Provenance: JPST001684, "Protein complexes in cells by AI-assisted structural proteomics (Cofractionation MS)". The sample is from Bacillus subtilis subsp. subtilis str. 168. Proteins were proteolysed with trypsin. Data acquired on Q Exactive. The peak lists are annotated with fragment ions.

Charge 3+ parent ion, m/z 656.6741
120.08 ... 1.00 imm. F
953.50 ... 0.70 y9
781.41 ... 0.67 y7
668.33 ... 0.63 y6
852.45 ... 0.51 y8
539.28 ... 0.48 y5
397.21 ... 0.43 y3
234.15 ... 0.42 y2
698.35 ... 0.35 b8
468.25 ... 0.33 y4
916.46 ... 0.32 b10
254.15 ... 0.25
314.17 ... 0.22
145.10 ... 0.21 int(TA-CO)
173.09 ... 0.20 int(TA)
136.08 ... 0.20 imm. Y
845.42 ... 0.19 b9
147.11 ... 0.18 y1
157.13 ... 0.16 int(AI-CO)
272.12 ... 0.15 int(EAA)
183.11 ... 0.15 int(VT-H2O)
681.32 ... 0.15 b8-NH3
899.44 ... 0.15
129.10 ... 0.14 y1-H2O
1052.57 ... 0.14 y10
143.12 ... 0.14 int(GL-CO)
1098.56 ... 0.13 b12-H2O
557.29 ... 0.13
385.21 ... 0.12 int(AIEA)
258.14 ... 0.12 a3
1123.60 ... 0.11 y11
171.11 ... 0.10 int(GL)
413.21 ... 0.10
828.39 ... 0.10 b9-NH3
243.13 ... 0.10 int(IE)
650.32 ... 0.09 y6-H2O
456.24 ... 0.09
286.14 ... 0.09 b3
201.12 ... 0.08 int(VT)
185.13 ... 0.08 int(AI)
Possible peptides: {"N[Deamidated]GLGGLNAFAVTAIEAAYSK": "95%"}
Mods: deamidation on N1
Chemical formula: C88H138N22O29
Mass error: +0.2 ppm
Residues the ladder does not order: N1-L3, G4-A8